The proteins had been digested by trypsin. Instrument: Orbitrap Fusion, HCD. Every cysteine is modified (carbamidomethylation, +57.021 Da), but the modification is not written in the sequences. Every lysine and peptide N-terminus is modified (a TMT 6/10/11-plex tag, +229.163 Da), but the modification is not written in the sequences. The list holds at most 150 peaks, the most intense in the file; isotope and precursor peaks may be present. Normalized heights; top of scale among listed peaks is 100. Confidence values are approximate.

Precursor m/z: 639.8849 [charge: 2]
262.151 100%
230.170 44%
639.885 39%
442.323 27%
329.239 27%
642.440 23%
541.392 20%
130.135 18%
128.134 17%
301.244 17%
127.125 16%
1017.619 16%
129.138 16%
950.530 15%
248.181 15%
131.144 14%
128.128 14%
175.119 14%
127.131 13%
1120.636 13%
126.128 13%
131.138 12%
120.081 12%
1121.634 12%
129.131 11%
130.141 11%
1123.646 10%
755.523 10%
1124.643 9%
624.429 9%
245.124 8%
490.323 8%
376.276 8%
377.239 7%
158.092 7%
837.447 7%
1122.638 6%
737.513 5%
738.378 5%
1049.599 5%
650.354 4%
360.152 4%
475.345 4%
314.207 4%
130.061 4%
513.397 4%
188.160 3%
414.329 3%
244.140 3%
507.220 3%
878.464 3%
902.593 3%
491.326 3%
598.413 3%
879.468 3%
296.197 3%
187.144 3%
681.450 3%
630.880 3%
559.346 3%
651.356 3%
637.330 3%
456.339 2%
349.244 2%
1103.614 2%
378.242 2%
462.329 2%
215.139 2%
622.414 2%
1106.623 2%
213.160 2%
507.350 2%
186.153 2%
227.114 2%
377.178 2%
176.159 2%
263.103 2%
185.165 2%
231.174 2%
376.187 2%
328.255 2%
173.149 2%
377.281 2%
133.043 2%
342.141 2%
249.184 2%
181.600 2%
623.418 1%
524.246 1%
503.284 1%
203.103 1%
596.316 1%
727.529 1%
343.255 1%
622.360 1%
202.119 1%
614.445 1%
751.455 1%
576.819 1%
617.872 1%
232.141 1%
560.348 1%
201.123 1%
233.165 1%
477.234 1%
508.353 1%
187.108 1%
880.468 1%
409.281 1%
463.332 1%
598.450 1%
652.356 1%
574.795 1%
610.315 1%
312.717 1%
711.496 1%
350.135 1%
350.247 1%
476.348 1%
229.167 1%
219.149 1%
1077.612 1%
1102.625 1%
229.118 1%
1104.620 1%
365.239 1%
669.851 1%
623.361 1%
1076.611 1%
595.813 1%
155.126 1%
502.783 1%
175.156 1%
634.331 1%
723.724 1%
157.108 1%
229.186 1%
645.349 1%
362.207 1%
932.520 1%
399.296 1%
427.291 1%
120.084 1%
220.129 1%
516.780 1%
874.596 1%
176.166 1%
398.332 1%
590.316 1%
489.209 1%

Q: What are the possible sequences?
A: VLVTLFDSR, 99%

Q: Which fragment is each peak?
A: 120.081 (imm. F); 126.128 (reporter ion); 127.125 (reporter ion); 127.131 (reporter ion); 128.128 (reporter ion); 128.134 (reporter ion); 129.131 (reporter ion); 129.138 (reporter ion); 130.135 (reporter ion); 130.141 (reporter ion); 131.138 (reporter ion); 131.144 (reporter ion); 157.108 (y1-H2O); 158.092 (y1-NH3); 175.119 (y1); 185.165 (internal LV-CO); 187.144 (internal TL-CO); 201.123 (internal VT); 213.160 (internal LV); 215.139 (internal TL); 230.170 (intact tag); 231.174 (intact tag isotope); 244.140 (y2-H2O); 245.124 (y2-NH3); 262.151 (y2); 263.103 (internal FD); 296.197 (internal LVT-H2O); 301.244 (a1); 314.207 (internal LVT); 329.239 (b1); 350.135 (internal FDS); 360.152 (y3-NH3); 362.207 (internal TLF); 376.187 (internal LFD); 377.178 (y3); 414.329 (a2); 427.291 (internal LVTL); 442.323 (b2); 477.234 (internal TLFD); 507.220 (y4-NH3); 513.397 (a3); 524.246 (y4); 541.392 (b3); 614.445 (a4); 624.429 (b4-H2O); 630.880 (prec-H2O 2+); 637.330 (y5); 639.885 (prec 2+); 642.440 (b4); 727.529 (a5); 737.513 (b5-H2O); 738.378 (y6); 755.523 (b5); 837.447 (y7); 874.596 (a6); 902.593 (b6); 932.520 (y8-H2O); 950.530 (y8); 1017.619 (b7)

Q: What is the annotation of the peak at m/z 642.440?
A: The peak at m/z 642.440 is the ion b4, which here means the first 4 residues (VLVT), charge 1+.

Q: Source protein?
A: Neurofibromin (Nf1, P97526), residues 1244 to 1252.

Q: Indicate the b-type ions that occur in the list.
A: b1, b2, b3, b4, b5, b6 and b7.